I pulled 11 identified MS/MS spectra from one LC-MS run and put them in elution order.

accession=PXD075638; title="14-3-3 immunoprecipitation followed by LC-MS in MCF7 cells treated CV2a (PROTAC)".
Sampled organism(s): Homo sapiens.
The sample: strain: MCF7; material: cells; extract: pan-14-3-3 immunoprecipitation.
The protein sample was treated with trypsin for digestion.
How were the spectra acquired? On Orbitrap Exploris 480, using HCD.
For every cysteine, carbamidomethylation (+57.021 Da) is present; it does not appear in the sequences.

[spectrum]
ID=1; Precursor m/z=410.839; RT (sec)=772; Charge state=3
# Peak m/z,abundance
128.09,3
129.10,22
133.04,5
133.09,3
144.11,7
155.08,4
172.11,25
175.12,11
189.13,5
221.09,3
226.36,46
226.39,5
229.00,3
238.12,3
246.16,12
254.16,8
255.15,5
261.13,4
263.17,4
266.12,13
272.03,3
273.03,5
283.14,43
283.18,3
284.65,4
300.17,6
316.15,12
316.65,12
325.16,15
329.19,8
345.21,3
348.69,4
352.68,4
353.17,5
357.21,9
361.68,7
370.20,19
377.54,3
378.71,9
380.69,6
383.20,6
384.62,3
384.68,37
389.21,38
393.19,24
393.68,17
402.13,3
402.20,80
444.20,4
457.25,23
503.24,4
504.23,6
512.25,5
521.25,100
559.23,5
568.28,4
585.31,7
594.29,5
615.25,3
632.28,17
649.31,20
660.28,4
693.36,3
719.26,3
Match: RPEECDCHK
Est. probability: 0.90
Chemical formula: C47H75N17O18S2 | Neutral mass: 1229.495 Da
Fragment ions:
444.20 → y3
559.23 → y4
719.26 → y5
254.16 → b2
383.20 → b3
512.25 → b4
129.10 → y1-H2O
133.04 → immonium C(cam)

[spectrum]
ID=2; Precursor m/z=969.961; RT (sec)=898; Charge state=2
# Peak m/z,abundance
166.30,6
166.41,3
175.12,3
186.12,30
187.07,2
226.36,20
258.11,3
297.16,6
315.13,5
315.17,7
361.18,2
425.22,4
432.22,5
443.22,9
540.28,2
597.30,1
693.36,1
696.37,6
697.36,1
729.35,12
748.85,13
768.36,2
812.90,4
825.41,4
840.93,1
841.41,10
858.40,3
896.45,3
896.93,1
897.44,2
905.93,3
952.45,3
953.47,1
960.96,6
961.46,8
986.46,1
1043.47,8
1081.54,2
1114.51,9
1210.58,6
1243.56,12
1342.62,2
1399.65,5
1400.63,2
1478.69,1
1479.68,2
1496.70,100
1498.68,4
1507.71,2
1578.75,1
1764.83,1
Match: GAEGKPGVEAGQEPAEAGER
Est. probability: 0.99
Chemical formula: C79H127N25O32 | Neutral mass: 1937.907 Da
Fragment ions:
175.12 → y1
361.18 → y3
432.22 → y4
729.35 → y7
858.40 → y8
986.46 → y9
1043.47 → y10
1114.51 → y11
1243.56 → y12
1342.62 → y13
1399.65 → y14
1496.70 → y15
748.85 → y15++
812.90 → y16++
841.41 → y17++
905.93 → y18++
258.11 → b3
315.13 → b4
443.22 → b5
540.28 → b6
597.30 → b7
696.37 → b8
825.41 → b9
896.45 → b10
953.47 → b11
1081.54 → b12
1210.58 → b13
1507.71 → b16
1578.75 → b17
1478.69 → y15-H2O
1479.68 → y15-NH3
896.93 → y18-H2O++
425.22 → b5-H2O
960.96 → p-H2O++
961.46 → p-NH3++
186.12 → int. GK
187.07 → int. EG
297.16 → int. EGK-H2O
315.17 → int. EGK

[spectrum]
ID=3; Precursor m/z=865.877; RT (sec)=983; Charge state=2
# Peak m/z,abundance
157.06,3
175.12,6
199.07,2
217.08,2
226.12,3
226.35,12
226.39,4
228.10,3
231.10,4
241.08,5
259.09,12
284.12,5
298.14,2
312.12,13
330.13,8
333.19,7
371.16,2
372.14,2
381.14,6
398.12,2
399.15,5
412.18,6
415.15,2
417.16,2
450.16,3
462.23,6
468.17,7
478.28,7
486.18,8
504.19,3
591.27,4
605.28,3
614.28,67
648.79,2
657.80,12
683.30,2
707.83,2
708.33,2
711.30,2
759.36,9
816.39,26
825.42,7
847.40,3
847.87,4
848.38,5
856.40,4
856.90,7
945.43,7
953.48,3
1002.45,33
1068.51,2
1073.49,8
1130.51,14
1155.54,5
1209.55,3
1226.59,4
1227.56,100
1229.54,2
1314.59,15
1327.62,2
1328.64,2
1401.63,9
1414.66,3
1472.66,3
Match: EEASSPGAGEGPAEEGTR
Est. probability: 0.99
Chemical formula: C68H107N21O32 | Neutral mass: 1729.739 Da
Fragment ions:
175.12 → y1
333.19 → y3
462.23 → y4
591.27 → y5
759.36 → y7
816.39 → y8
945.43 → y9
1002.45 → y10
1073.49 → y11
1130.51 → y12
1227.56 → y13
614.28 → y13++
1314.59 → y14
657.80 → y14++
1401.63 → y15
1472.66 → y16
259.09 → b2
330.13 → b3
417.16 → b4
504.19 → b5
1209.55 → y13-H2O
605.28 → y13-H2O++
241.08 → b2-H2O
312.12 → b3-H2O
399.15 → b4-H2O
486.18 → b5-H2O
711.30 → b8-H2O
231.10 → a2
226.12 → int. PGA
284.12 → int. EGP
298.14 → int. PAE
412.18 → int. PGAGE
Likely also present: ESVSTASDQPSHSLER (2+), giving b2 217.08, y7 825.42, y8 953.48, y9 1068.51, y10 1155.54, y13 1414.66

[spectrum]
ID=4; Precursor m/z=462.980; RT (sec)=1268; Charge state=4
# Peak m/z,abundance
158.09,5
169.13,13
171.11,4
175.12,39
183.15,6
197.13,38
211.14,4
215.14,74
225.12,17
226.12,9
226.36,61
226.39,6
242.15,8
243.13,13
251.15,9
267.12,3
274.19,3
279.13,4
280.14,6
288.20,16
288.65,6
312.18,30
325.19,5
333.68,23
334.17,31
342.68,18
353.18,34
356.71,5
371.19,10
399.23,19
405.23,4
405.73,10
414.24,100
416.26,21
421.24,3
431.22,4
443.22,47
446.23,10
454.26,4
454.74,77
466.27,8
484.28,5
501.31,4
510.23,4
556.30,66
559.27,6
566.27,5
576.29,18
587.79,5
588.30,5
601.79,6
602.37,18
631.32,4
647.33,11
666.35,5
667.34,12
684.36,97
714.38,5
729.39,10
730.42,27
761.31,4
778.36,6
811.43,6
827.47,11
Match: KMEENEKELAACQLR
Est. probability: 0.90
Chemical formula: C75H129N23O27S2 | Neutral mass: 1847.891 Da
Fragment ions:
175.12 → y1
288.20 → y2
416.26 → y3
576.29 → y4
288.65 → y4++
647.33 → y5
761.31 → b6
566.27 → b9++
601.79 → b10++
158.09 → y1-NH3
399.23 → y3-NH3
559.27 → y4-NH3
280.14 → y4-NH3++
Likely also present: EIQLMHR (2+), giving b2 243.13, y2 312.18, b3 371.19, y3 443.22, y4 556.30, y5 684.36

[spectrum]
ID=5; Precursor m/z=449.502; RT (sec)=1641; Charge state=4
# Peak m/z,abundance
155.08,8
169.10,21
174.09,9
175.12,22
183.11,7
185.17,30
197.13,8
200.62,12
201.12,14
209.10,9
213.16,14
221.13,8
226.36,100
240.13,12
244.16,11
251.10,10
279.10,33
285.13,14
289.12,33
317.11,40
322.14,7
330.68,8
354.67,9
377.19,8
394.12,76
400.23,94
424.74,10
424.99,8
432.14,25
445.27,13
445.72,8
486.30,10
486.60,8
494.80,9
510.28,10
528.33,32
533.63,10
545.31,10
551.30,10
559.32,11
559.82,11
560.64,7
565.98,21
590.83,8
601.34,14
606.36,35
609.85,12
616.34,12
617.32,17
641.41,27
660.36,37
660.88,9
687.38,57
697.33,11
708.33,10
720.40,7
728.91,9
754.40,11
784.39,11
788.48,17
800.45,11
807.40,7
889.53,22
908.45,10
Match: VPAAHTTEVTFLKPQR
Est. probability: 0.99
Chemical formula: C81H131N23O23 | Neutral mass: 1793.979 Da
Fragment ions:
175.12 → y1
400.23 → y3
200.62 → y3++
528.33 → y4
641.41 → y5
788.48 → y6
889.53 → y7
445.27 → y7++
494.80 → y8++
559.32 → y9++
609.85 → y10++
660.36 → y11++
728.91 → y12++
533.63 → y14+++
565.98 → y15+++
424.74 → y15++++
197.13 → b2
807.40 → b8
601.34 → y10-NH3++
720.40 → y12-NH3++
240.13 → int. PAA
377.19 → int. PAAH
424.99 → y15++++ isotope
559.82 → y9++ isotope

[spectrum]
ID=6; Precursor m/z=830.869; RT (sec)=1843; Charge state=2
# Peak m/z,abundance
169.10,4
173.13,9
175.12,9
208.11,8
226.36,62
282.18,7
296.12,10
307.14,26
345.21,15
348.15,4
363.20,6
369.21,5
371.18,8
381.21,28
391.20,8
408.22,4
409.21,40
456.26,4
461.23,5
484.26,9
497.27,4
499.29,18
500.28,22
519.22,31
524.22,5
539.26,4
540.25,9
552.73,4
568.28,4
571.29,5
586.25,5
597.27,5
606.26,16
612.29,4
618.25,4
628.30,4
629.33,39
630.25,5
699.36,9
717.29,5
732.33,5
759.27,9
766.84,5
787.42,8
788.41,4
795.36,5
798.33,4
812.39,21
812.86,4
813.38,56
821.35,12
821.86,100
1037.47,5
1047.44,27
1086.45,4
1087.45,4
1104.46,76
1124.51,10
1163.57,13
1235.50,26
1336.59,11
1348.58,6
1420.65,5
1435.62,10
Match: QPSLMGPESQSPDCK
Est. probability: 0.99
Chemical formula: C67H109N19O26S2 | Neutral mass: 1659.723 Da
Fragment ions:
307.14 → y2
519.22 → y4
606.26 → y5
821.35 → y7
1047.44 → y9
524.22 → y9++
1104.46 → y10
552.73 → y10++
1235.50 → y11
618.25 → y11++
1348.58 → y12
1435.62 → y13
766.84 → y14++
717.29 → y6-NH3
1086.45 → y10-H2O
208.11 → b2-H2O
296.12 → b3-NH3
408.22 → b4-H2O
409.21 → b4-NH3
539.26 → b5-H2O
540.25 → b5-NH3
597.27 → b6-NH3
1037.47 → b10-H2O
1124.51 → b11-H2O
1336.59 → b13-H2O
821.86 → p-H2O++
1087.45 → y10-H2O isotope

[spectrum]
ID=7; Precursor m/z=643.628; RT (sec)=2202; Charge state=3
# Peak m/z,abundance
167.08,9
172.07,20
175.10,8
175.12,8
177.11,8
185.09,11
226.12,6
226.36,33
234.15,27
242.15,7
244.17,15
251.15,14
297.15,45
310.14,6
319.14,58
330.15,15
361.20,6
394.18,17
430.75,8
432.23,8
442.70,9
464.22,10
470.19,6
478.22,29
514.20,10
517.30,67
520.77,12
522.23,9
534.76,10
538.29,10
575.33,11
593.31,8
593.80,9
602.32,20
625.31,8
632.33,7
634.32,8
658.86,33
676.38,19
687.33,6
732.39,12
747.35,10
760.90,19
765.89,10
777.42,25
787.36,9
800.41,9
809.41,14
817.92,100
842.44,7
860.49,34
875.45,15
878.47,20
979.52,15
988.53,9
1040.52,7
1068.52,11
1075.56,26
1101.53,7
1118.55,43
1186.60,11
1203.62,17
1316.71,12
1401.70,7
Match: AGTSCANCQTTTTTLWR
Est. probability: 0.90
Chemical formula: C77H125N25O29S2 | Neutral mass: 1927.862 Da
Fragment ions:
175.12 → y1
361.20 → y2
575.33 → y4
676.38 → y5
777.42 → y6
878.47 → y7
979.52 → y8
625.31 → y10-H2O++

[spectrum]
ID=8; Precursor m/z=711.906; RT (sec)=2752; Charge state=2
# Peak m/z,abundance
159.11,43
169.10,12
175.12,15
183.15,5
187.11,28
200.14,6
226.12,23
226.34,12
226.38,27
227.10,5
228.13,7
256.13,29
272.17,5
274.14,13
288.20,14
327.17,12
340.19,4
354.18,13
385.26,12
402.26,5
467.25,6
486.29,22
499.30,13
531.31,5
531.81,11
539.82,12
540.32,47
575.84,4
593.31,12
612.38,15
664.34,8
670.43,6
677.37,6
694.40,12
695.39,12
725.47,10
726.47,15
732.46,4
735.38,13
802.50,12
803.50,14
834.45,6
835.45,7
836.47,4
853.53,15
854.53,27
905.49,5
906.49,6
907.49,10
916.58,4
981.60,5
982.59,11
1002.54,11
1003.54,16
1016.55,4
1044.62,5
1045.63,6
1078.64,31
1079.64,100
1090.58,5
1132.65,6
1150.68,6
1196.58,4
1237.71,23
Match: SVSAPQQIINPIR
Est. probability: 0.99
Chemical formula: C62H107N19O19 | Neutral mass: 1421.797 Da
Fragment ions:
175.12 → y1
288.20 → y2
385.26 → y3
499.30 → y4
612.38 → y5
725.47 → y6
853.53 → y7
1078.64 → y9
539.82 → y9++
187.11 → b2
274.14 → b3
531.31 → y9-NH3++
1132.65 → y10-NH3
169.10 → b2-H2O
256.13 → b3-H2O
327.17 → b4-H2O
907.49 → b9-NH3
159.11 → a2
354.18 → int. PQQ

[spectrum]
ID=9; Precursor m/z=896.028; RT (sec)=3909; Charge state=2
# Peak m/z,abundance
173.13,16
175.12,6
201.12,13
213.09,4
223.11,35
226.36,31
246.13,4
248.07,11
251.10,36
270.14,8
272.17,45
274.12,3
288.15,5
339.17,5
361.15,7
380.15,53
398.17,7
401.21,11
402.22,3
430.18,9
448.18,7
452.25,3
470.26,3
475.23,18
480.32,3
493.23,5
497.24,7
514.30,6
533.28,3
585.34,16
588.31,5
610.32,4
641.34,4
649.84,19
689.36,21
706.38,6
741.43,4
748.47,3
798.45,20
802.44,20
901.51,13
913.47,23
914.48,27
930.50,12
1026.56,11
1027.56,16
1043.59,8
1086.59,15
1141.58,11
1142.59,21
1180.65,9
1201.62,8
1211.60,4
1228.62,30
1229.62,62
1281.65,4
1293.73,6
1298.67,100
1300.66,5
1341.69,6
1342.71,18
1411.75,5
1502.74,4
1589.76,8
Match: IIASILHLGSVAIQAER
Est. probability: 0.90
Chemical formula: C80H139N23O23 | Neutral mass: 1790.041 Da
Fragment ions:
175.12 → y1
930.50 → y9
1043.59 → y10
1180.65 → y11
1293.73 → y12
748.47 → b7
913.47 → y9-NH3
1026.56 → y10-NH3
480.32 → b5-H2O
Likely also present: SLSCLSDLDGGVALEPR (2+), giving b2 201.12, y2 272.17, b3 288.15, y3 401.21, b4 448.18, y4 514.30, y5 585.34, y8 798.45, y11 1141.58, y12 1228.62

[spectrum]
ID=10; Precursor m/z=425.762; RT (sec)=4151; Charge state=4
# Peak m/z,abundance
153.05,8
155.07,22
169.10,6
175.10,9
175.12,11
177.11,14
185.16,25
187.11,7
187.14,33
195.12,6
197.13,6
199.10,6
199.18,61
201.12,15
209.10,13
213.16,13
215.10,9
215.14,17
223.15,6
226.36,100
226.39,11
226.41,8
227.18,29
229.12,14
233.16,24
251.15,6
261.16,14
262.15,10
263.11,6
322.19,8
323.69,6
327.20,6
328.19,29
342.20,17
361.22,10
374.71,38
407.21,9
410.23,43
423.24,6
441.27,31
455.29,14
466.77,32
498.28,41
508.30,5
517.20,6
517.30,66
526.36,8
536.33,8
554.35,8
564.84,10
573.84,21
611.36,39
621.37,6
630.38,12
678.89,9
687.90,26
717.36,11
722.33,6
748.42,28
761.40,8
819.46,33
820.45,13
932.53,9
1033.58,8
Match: ILVDLLTLAHLHVSR
Est. probability: 0.99
Chemical formula: C78H134N22O20 | Neutral mass: 1699.019 Da
Fragment ions:
175.12 → y1
262.15 → y2
361.22 → y3
498.28 → y4
611.36 → y5
748.42 → y6
374.71 → y6++
819.46 → y7
410.23 → y7++
932.53 → y8
466.77 → y8++
1033.58 → y9
517.30 → y9++
573.84 → y10++
630.38 → y11++
687.90 → y12++
227.18 → b2
441.27 → b4
554.35 → b5
508.30 → y9-H2O++
564.84 → y10-H2O++
621.37 → y11-H2O++
678.89 → y12-H2O++
536.33 → b10-H2O++
199.18 → a2
526.36 → a5
169.10 → int. VS-H2O
185.16 → int. LV-CO
187.11 → int. VS
187.14 → int. LT-CO
197.13 → int. LT-H2O
201.12 → int. DL-CO
209.10 → int. AH
213.16 → int. LV
215.10 → int. VD
215.14 → int. LT
223.15 → int. HL-CO
229.12 → int. DL
251.15 → int. HL
322.19 → int. LAH
328.19 → int. LVD
342.20 → int. DLL
423.24 → int. TLAH

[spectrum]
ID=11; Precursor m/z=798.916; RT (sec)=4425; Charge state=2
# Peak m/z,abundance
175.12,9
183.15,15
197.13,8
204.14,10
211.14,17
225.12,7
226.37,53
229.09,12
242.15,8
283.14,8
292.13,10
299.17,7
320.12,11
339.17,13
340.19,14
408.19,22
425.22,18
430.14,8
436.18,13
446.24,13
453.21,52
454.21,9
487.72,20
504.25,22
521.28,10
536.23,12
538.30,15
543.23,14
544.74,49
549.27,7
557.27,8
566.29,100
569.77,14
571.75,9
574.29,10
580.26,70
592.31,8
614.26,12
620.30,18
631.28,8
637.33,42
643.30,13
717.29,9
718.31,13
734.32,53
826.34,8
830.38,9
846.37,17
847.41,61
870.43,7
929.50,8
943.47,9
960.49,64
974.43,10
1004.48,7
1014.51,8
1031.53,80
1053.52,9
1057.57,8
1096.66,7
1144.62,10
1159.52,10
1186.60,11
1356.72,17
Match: [Gln->pyro-Glu]-QLNNLALLCQNQGK
Est. probability: 0.90
Chemical formula: C67H113N21O22S | Neutral mass: 1595.817 Da
Fragment ions:
204.14 → y2
446.24 → y4
574.29 → y5
734.32 → y6
847.41 → y7
960.49 → y8
1031.53 → y9
1144.62 → y10
225.12 → b2
339.17 → b3
453.21 → b4
566.29 → b5
637.33 → b6
557.27 → y5-NH3
717.29 → y6-NH3
830.38 → y7-NH3
943.47 → y8-NH3
1014.51 → y9-NH3
436.18 → b4-NH3
549.27 → b5-NH3
620.30 → b6-NH3
197.13 → a2
425.22 → a4
538.30 → a5
229.09 → int. NN
299.17 → int. NLA